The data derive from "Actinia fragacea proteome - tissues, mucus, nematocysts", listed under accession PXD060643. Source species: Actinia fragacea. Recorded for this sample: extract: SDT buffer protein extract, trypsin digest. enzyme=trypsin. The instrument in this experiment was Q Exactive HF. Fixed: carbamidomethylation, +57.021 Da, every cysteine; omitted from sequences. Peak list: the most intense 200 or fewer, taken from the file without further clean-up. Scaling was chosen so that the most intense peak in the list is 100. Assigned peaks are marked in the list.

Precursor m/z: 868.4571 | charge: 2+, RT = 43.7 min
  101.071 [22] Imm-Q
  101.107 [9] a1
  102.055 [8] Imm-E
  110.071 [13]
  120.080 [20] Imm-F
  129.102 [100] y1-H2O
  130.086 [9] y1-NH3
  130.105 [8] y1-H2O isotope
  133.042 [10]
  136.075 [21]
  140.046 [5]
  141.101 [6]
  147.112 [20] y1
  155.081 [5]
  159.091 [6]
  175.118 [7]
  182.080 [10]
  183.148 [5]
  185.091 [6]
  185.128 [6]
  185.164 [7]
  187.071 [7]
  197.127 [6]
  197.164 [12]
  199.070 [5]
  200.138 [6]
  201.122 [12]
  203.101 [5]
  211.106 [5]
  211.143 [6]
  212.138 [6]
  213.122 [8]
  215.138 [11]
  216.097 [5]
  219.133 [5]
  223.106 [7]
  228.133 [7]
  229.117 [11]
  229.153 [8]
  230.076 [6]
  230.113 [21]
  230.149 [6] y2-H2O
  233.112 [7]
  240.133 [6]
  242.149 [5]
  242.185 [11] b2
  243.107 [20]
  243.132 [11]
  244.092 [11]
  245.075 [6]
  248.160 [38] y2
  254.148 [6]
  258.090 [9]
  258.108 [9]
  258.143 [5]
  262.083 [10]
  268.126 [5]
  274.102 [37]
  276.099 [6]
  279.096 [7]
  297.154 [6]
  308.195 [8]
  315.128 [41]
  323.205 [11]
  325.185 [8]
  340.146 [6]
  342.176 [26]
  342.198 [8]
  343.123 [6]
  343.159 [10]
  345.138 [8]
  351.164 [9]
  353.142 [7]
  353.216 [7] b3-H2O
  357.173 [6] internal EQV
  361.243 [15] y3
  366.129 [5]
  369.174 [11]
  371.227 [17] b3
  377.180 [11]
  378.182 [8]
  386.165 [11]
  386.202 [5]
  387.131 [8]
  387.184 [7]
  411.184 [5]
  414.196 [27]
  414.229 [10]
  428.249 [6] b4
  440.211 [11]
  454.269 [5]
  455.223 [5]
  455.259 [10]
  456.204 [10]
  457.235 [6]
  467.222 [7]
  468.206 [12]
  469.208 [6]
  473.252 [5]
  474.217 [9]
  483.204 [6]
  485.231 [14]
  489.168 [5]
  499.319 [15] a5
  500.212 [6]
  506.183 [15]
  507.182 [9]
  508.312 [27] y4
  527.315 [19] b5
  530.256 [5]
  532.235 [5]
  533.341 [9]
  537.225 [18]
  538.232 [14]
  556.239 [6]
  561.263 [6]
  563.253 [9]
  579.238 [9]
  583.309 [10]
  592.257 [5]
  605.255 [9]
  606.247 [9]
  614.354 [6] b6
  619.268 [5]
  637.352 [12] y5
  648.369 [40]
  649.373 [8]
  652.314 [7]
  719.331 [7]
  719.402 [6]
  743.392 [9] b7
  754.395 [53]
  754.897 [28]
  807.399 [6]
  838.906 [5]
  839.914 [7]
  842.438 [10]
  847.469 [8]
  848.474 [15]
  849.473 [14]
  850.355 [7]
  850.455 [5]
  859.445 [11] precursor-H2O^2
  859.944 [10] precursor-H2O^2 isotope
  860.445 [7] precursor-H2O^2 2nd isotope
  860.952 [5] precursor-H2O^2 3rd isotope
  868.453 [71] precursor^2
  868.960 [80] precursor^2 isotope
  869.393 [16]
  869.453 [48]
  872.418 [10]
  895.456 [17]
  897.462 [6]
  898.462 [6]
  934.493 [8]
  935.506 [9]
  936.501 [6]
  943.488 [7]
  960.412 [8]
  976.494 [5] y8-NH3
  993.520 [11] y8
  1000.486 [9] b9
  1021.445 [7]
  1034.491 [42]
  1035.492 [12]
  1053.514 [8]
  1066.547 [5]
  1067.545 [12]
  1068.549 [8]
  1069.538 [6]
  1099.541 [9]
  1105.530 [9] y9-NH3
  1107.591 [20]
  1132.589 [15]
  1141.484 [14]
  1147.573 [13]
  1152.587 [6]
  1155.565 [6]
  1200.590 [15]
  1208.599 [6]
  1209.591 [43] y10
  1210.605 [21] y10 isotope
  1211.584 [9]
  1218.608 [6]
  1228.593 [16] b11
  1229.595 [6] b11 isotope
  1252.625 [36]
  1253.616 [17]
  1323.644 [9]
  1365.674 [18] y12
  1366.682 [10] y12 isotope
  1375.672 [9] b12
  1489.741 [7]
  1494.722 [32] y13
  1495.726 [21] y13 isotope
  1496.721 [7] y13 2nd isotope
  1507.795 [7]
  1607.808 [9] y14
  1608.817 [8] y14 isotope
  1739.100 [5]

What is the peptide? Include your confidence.
#1 KIEGVSEEQVEFLTK [firm, 99%]